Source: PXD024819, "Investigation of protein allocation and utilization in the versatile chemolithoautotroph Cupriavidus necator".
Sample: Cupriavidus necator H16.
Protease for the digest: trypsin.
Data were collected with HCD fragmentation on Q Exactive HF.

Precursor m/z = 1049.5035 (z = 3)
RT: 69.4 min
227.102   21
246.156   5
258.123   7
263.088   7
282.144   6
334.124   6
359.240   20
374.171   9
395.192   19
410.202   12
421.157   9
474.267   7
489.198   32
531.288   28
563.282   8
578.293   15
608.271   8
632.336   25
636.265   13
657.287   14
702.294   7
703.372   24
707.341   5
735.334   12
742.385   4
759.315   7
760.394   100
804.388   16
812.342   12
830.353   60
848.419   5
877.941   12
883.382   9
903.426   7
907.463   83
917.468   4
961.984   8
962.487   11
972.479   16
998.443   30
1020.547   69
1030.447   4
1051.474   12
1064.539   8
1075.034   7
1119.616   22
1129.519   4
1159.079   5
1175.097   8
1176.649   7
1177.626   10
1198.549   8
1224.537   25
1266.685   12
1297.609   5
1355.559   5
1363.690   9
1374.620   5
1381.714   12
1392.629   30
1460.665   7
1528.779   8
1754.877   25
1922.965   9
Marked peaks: [(246.156, "y_2"), (359.240, "y_3"), (474.267, "y_4"), (531.288, "y_5"), (632.336, "y_6"), (703.372, "y_7"), (760.394, "y_8"), (907.463, "y_9"), (1020.547, "y_10"), (1119.616, "y_11"), (1266.685, "y_12"), (1381.714, "y_13"), (1528.779, "y_14"), (1754.877, "y_16"), (877.941, "y_16(2+)"), (1922.965, "y_18"), (961.984, "y_18(2+)"), (1075.034, "y_20(2+)"), (1159.079, "y_22(2+)"), (702.294, "b_7"), (759.315, "b_8"), (830.353, "b_9"), (998.443, "b_11"), (1224.537, "b_13"), (1392.629, "b_15"), (742.385, "y_8-H2O"), (1363.690, "y_13-H2O"), (812.342, "b_9-H2O"), (1374.620, "b_15-H2O"), (227.102, "PE internal"), (282.144, "SPP internal"), (374.171, "PEF internal"), (395.192, "PAPE internal"), (489.198, "PEFD internal"), (563.282, "PAPEPA internal"), (636.265, "PEFDF internal"), (657.287, "PAPEFD internal"), (735.334, "PEFDFV internal"), (962.487, "y_18(2+) 13C")]
Shortlist:
1) M[+15.9949]MASPPAGAPAPEPAPEFDFVLFGATGDLAR	weak
2) MM[+15.9949]ASPPAGAPAPEPAPEFDFVLFGATGDLAR	very weak
3) MMASP[+15.9949]PAGAPAPEPAPEFDFVLFGATGDLAR	very weak
4) MMASPP[+15.9949]AGAPAPEPAPEFDFVLFGATGDLAR	very weak
Too few site-determining ions to place the modification firmly.
Species: Cupriavidus necator | Neutral mass: 3145.489 Da